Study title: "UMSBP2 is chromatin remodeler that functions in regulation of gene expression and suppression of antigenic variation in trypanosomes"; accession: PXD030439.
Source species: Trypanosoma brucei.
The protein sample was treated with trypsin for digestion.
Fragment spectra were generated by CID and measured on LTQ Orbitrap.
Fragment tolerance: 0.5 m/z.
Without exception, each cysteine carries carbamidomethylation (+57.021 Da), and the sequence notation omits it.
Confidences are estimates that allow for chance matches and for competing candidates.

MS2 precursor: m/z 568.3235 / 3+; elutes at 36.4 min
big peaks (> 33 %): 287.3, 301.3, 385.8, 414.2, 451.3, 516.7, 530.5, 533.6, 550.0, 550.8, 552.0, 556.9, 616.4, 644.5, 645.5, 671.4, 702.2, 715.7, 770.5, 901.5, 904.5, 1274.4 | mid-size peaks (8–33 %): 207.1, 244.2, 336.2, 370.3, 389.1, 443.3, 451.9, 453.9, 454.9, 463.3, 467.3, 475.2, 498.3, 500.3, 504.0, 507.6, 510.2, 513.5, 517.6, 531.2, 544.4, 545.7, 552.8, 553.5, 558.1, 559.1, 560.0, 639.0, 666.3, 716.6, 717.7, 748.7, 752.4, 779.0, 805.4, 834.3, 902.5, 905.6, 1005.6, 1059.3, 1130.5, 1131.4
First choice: KFPDAQFVVTGVLGPK
Certainty: 99%
Formula: C81H127N19O21; Calculated monoisotopic mass: 1701.9454 Da; Precursor mass error: +1.9 ppm; Backbone bonds with an ion: 8 of 15; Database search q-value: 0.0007; Observed mass: 1701.949 Da; Stretches of unproven order: K1-P3, D4-F7, T10-G11, P15-K16
Assigned peaks: 244.2 = y2+; 301.3 = y3+; 336.2 = y7++; 385.8 = y8++; 414.2 = y4+; 467.3 = b8++; 513.5 = y5+; 516.7 = b9++; 666.3 = y13++; 671.4 = y7+; 702.2 = b13++; 752.4 = y8-H2O+; 770.5 = y8+; 779.0 = b15++ or y15-H2O++; 834.3 = b7+